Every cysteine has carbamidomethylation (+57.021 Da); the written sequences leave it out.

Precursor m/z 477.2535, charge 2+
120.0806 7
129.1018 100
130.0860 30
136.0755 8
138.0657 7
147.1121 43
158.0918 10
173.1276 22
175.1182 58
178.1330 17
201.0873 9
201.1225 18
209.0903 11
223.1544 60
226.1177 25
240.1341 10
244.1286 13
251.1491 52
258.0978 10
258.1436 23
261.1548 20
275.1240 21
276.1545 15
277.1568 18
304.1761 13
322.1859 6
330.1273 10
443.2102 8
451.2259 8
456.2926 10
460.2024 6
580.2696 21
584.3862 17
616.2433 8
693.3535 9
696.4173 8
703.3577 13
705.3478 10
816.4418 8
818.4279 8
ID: HLAEELNK
Conf.: 0.99
Close rivals: n/a
Mods: none
Calculated mass: 952.4978 Da
Backbone bonds with an ion: 7 of 7
Species: Mus musculus
Precursor neutral mass: 952.492 Da
Residues the ladder does not order: none
Fragment matches:
120.0806 7 ?
129.1018 100 y1-H2O
130.0860 30 y1-NH3
136.0755 8 ?
138.0657 7 ?
147.1121 43 y1
158.0918 10 ?
173.1276 22 ?
175.1182 58 ?
178.1330 17 ?
201.0873 9 AE internal
201.1225 18 ?
209.0903 11 ?
223.1544 60 a2
226.1177 25 b4++
240.1341 10 ?
244.1286 13 y2-NH3
251.1491 52 b2
258.0978 10 ?
258.1436 23 ?
261.1548 20 y2
275.1240 21 ?
276.1545 15 ?
277.1568 18 ?
304.1761 13 b3-H2O
322.1859 6 b3
330.1273 10 AEE internal
443.2102 8 LAEE internal
451.2259 8 b4
456.2926 10 ?
460.2024 6 ?
580.2696 21 b5
584.3862 17 ?
616.2433 8 ?
693.3535 9 b6
696.4173 8 ?
703.3577 13 y6
705.3478 10 ?
816.4418 8 y7
818.4279 8 ?

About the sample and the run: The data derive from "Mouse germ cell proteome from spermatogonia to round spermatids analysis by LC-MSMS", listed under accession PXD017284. Species sampled: Mus musculus. Experimental condition: material: male germ cells; fraction: fraction 1. The proteins had been digested by trypsin. The fragmentation method was HCD, and the measurements were made on Q Exactive HF.